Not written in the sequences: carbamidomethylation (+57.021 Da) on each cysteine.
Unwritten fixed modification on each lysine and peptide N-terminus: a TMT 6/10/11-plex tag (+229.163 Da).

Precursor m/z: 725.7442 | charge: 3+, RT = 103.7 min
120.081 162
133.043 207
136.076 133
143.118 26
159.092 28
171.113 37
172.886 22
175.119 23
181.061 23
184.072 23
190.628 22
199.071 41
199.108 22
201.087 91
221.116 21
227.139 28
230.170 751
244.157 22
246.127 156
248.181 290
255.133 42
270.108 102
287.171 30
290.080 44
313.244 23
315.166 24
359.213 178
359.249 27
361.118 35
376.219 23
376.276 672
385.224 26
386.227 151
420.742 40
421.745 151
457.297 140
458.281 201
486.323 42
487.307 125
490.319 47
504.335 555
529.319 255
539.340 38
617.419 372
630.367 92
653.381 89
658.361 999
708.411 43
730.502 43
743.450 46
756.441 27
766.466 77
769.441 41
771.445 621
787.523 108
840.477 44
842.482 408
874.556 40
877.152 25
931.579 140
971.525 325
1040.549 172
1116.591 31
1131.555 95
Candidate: EVAELAECIGSGLIQK
Assignment confidence: near certain, 99%
Elemental formula: C89[13C]8H165N21[15N]2O30S
Theoretical neutral mass: 2174.2023 Da
Mass error: +3.9 ppm
Share of listed intensity explained: 74%
Backbone bonds with an ion: 15 of 15
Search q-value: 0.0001
Source protein: Long-chain-fatty-acid--CoA ligase 1 (Acsl1, P41216)
Position in protein: 126-141
Neutral mass: 2174.211 Da
Residues the ladder does not order: none
Assigned peaks: y1 376.276, y2 504.335, y3 617.419, y4 730.502, y5 787.523, y6 874.556, y7 931.579, b1 359.213, b2 458.281, b3 529.319, b4 658.361, b5 771.445, b6 842.482, b7 971.525, b8 1131.555, y1-NH3 359.249, y2-H2O 486.323, y2-NH3 487.307, y2-NH3 2+ 244.157, a4 630.367, a5 743.450, internal-VA-CO 143.118, internal-VA 171.113, internal-AE 201.087, internal-EC 290.080, internal-IGSG 315.166, internal-AEC 361.118, C(cam) immonium 133.043, cleaved tag 230.170

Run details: Biological source: Mus musculus. Sample details: material: liver. Proteins were cut into peptides with trypsin. The mass spectrometer used for acquisition was Q Exactive HF.